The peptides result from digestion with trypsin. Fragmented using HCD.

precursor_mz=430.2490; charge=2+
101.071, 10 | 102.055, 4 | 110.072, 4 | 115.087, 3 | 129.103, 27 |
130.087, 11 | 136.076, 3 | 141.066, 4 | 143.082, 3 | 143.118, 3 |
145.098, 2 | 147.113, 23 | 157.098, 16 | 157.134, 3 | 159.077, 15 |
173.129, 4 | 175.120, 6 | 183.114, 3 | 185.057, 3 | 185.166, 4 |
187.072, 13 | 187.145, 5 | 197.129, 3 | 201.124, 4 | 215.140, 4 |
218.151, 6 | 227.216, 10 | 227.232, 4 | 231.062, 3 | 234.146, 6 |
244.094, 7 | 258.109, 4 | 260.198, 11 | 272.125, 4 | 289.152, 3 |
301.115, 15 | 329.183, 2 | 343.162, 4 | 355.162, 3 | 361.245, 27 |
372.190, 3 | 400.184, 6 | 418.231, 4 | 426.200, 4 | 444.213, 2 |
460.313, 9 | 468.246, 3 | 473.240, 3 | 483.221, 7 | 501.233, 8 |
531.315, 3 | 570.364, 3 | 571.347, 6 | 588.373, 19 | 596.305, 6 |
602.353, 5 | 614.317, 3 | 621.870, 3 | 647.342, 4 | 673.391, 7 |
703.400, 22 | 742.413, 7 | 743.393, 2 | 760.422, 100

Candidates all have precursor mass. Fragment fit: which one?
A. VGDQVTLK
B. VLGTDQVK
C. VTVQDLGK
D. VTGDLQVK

A

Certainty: confident
Fragment matches: y7 = 760.422 | y3 = 361.245 | a2 = 129.103 | y1 = 147.113 | y6 = 703.400 | y5 = 588.373 | b2 = 157.098 | int(GDQ) = 301.115 | y1-NH3 = 130.087 | y2 = 260.198 | immonium Q = 101.071 | y4 = 460.313 | int(DQ) = 244.094 | y7-H2O = 742.413 | b4 = 400.184 | y5-NH3 = 571.347 | int(TL-CO) = 187.145 | int(VT-CO) = 173.129 | int(VT) = 201.124 | int(TL) = 215.140 | b3 = 272.125 | int(DQV) = 343.162 | int(TL-H2O) = 197.129 | y5-H2O = 570.364 | a4 = 372.190 | int(VT-H2O) = 183.114 | y7-NH3 = 743.393 | int(DQVT) = 444.213 | int(QVT) = 329.183
Likely interfering peptide: DAAALAEAK (2+, m/z 430.23): b2 = 187.072 | y2 = 218.151 | b3 = 258.109 | y4 = 418.231 | y5 = 531.315 | y6 = 602.353 | y7 = 673.391